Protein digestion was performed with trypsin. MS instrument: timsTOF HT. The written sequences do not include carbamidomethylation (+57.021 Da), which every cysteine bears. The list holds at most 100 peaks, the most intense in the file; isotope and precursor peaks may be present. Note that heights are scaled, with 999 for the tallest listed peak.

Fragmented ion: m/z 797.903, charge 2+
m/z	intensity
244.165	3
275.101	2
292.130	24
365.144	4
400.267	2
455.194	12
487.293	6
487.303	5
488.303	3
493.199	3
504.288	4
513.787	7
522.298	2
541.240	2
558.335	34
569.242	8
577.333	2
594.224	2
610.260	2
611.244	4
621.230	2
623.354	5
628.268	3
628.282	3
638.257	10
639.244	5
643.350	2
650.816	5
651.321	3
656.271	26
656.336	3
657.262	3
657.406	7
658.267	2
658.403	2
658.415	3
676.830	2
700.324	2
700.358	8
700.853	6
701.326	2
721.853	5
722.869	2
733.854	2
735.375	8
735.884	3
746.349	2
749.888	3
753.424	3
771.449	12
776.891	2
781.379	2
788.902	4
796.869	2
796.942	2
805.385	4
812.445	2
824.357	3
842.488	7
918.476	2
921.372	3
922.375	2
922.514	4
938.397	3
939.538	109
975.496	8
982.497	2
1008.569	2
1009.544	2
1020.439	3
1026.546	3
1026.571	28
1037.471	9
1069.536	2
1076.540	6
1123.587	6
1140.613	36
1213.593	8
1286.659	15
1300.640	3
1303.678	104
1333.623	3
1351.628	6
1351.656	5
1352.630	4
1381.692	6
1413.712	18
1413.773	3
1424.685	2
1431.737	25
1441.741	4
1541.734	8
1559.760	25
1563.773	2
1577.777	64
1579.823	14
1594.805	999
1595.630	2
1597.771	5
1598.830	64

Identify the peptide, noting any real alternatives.
1) YQYNSPANVASRPK | 0.99

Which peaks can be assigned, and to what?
[(244.165, "y_2"), (275.101, "b_2-17"), (292.130, "b_2"), (365.144, "YNS internal"), (400.267, "y_3"), (455.194, "b_3"), (487.303, "y_4"), (513.787, "y_10^2"), (541.240, "a_4"), (558.335, "y_5"), (569.242, "b_4"), (638.257, "b_5-18"), (639.244, "b_5-17"), (656.271, "b_5"), (657.406, "y_6"), (658.403, "y_6 iso1"), (658.415, "y_6 iso1"), (771.449, "y_7"), (788.902, "precursor-18^2"), (824.357, "b_7"), (842.488, "y_8"), (921.372, "b_8-17"), (922.375, "b_8-17 iso1"), (922.514, "y_9-17"), (938.397, "b_8"), (939.538, "y_9"), (1008.569, "y_10-18"), (1009.544, "y_10-17"), (1020.439, "b_9-17"), (1026.571, "y_10"), (1037.471, "b_9"), (1123.587, "y_11-17"), (1140.613, "y_11"), (1286.659, "y_12-17"), (1303.678, "y_12"), (1333.623, "b_12-18"), (1431.737, "y_13"), (1594.805, "precursor")]

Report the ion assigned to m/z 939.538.
m/z 939.538 is identified as y_9, representing the last 9 residues (PANVASRPK), charge 1+.

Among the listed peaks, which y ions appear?
y2, y3, y4, y5, y6, y7, y8, y9, y10, y11, y12 and y13.